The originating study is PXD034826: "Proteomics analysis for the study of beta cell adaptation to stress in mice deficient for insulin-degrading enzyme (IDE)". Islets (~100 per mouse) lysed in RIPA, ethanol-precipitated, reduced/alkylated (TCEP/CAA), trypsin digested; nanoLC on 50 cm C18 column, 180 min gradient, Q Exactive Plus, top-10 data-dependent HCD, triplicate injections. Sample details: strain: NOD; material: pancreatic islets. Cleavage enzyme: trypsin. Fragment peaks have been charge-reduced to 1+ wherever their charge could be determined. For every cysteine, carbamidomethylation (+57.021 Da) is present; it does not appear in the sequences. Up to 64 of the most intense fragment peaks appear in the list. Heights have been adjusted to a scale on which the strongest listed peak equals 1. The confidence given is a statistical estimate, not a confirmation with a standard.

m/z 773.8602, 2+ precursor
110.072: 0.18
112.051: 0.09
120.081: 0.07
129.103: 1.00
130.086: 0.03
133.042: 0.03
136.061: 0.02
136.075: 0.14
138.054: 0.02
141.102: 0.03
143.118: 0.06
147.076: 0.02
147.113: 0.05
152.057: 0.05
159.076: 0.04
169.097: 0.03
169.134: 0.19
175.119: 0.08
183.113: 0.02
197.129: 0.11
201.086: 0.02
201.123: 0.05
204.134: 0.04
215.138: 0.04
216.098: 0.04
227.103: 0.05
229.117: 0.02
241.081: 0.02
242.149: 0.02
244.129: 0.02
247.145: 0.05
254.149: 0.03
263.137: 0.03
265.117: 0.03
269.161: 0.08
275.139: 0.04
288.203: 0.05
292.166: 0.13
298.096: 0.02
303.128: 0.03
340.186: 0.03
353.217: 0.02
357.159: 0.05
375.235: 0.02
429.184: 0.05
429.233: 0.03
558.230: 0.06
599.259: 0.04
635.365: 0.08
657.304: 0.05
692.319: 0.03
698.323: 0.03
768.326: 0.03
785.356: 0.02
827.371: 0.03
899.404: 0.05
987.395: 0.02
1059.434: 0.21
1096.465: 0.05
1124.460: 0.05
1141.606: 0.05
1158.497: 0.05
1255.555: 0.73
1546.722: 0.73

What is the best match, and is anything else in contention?
YKPVCNQVECHL, probability 99%

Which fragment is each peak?
ion	m/z
y2	269.161
y3	429.184
y4	558.230
y5	657.304
y6	785.356
y7	899.404
y8	1059.434
y9	1158.497
y10	1255.555
y11++	692.319
b2	292.166
y6-NH3	768.326
b2-NH3	275.139
parent	1546.722
internal-PVC	357.159
internal-PVCNQ	599.259
immonium H	110.072
immonium C(cam)	133.042
immonium Y	136.075

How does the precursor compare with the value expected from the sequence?
Calculated m/z 773.8607 implies an error of -0.6 ppm.

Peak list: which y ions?
y2, y3, y4, y5, y6, y7, y8, y9, y10 and y11.